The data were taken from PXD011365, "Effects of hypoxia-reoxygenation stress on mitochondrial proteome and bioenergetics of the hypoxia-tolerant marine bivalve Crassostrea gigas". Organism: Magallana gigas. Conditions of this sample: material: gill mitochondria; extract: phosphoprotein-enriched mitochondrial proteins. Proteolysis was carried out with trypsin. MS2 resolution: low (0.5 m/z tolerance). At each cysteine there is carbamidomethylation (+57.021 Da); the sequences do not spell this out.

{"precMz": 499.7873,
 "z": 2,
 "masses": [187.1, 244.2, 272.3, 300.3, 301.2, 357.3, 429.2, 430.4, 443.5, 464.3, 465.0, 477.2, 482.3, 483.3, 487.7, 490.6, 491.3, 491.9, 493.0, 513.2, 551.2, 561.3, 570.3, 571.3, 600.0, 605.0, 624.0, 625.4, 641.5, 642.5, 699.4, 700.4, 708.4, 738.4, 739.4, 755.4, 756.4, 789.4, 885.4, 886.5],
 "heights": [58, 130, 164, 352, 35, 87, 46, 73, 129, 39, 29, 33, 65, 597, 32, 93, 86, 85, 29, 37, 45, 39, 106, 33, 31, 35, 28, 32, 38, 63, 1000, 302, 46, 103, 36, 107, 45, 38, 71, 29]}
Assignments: 244.2 y2; 357.3 y3; 570.3 y5; 699.4 y6; 885.4 y7; 443.5 y7(2+); 300.3 b2; 429.2 b3; 642.5 b5; 755.4 b6; 625.4 b5-NH3; 738.4 b6-NH3; 272.3 a2; 490.6 precursor-H2O(2+); 571.3 y5 iso1; 700.4 y6 iso1; 739.4 b6-NH3 iso1; 756.4 b6 iso1; 886.5 y7 iso1
Proposed sequence: LWENVLPK (confidence 99%)
PTMs: none | Monoisotopic mass: 997.5597 Da | Precursor error: +0.4 ppm | Bonds covered: 5 of 7 | Protein: RAP domain-containing protein (A0A8W8NFA8) | Protein positions: 178-185 | Protein's organism: Magallana gigas | Order not shown by the fragments: N4-V5, P7-K8